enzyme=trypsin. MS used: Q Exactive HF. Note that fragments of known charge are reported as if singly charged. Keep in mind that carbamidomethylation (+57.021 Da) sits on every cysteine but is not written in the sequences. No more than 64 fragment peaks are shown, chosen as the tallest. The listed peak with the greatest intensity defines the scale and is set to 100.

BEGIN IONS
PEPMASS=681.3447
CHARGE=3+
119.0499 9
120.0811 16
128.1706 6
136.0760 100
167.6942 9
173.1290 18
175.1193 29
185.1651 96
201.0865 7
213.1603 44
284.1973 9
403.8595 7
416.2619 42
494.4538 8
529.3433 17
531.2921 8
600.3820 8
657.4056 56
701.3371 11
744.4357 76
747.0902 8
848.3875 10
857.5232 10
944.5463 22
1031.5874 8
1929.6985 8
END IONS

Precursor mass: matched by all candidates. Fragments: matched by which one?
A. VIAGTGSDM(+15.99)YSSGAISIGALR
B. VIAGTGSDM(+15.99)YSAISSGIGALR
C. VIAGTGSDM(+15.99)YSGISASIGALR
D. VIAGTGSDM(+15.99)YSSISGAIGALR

VIAGTGSDM(+15.99)YSSISGAIGALR (D). Count the b and y ions that match: 10 for A, 9 for B, 9 for C and 12 for D.

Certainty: high
Fragment matches:
* 175.1193 = y1
* 416.2619 = y4
* 529.3433 = y5
* 600.3820 = y6
* 657.4056 = y7
* 744.4357 = y8
* 857.5232 = y9
* 944.5463 = y10
* 1031.5874 = y11
* 213.1603 = b2
* 284.1973 = b3
* 848.3875 = b9
* 185.1651 = a2
* 136.0760 = imm. Y